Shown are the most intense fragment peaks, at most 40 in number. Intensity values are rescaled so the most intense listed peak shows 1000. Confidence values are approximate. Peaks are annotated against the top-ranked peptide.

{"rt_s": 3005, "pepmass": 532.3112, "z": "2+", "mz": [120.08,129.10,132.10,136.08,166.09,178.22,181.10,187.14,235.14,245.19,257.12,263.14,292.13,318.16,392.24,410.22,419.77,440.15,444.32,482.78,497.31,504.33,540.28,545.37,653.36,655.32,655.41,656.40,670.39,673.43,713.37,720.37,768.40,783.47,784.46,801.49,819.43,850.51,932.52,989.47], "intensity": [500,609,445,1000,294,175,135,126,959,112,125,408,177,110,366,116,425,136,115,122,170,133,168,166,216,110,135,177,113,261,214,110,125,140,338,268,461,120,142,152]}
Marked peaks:
* 132.10 = y1 +L
* 245.19 = y2 +L
* 444.32 = y4 +KA
* 545.37 = y5 +T
* 673.43 = y6 +Q
* 801.49 = y7 +Q
* 482.78 = y8 2+ +Y
* 263.14 = b2 +VY
* 819.43 = b7
* 410.22 = b7 2+
* 932.52 = b8 +L
* 655.41 = y6-H2O
* 656.40 = y6-NH3
* 783.47 = y7-H2O
* 784.46 = y7-NH3
* 392.24 = y7-H2O 2+
* 235.14 = a2
* 257.12 = internal QQ
* 292.13 = internal YQ
* 136.08 = Y immonium
First choice: VYQQTKALL (confidence 99%)
Mods: none
Molecular formula: C49H82N12O14
Monoisotopic mass: 1062.6073 Da
Precursor mass error: +0.5 ppm
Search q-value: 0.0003
Organism: Homo sapiens
Residues the ladder does not order: K6-A7

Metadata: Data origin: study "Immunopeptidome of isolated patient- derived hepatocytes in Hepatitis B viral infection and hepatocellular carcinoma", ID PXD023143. The sample originates from Homo sapiens. Recorded for this sample: extract: HLA-I bound peptides (immunoprecipitation). No protease was added before measurement. The fragmentation method was HCD, and the measurements were made on Orbitrap Fusion Lumos.